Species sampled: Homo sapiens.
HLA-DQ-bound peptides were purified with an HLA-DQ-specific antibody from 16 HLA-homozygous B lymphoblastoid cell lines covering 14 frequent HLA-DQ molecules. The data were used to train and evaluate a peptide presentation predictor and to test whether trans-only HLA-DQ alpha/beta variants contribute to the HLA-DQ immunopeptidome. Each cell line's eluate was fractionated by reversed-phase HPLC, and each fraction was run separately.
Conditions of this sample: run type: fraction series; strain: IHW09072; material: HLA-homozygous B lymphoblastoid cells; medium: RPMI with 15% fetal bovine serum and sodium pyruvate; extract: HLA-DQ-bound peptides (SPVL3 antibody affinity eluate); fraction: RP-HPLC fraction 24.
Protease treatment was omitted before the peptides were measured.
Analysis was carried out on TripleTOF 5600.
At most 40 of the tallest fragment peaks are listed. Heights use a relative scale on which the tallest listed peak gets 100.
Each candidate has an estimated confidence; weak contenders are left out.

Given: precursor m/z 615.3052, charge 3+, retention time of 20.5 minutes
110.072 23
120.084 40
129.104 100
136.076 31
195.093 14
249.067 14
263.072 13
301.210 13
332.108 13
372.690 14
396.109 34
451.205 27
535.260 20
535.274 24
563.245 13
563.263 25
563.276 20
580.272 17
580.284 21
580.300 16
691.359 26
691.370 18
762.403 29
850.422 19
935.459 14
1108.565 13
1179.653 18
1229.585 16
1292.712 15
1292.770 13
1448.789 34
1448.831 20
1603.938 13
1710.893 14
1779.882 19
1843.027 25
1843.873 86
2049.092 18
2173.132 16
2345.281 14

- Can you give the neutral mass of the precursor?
  A neutral mass of 1842.894 Da follows from (m/z − 1.00728) × 3.

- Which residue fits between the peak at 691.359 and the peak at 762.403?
  The two peaks differ by 71.044; this matches alanine (A), residue mass 71.037.

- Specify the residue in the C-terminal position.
  Aspartate, D.

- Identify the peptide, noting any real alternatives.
  GRDSFKAFAKALGVM[+15.9949]DD - 0.99

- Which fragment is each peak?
  y2 249.067, y3 396.109, y9 935.459, b5 563.263, b6 691.359, b7 762.403, b10 1108.565, b11 1179.653, b12 1292.712, b14 1448.789, b16 1710.893, y3-CH4SO 332.108, b7-H2O++ 372.690, a5 535.274, imm. F 120.084

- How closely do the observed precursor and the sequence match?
  +0.2 ppm, based on a calculated m/z of 615.3051.

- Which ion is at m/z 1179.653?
  The identity of the m/z 1179.653 peak is b11: the first 11 residues (GRDSFKAFAKA), charge 1+.

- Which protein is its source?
  Alpha-1,3-mannosyl-glycoprotein 2-beta-N-acetylglucosaminyltransferase (MGAT1, P26572), residues 390 to 406.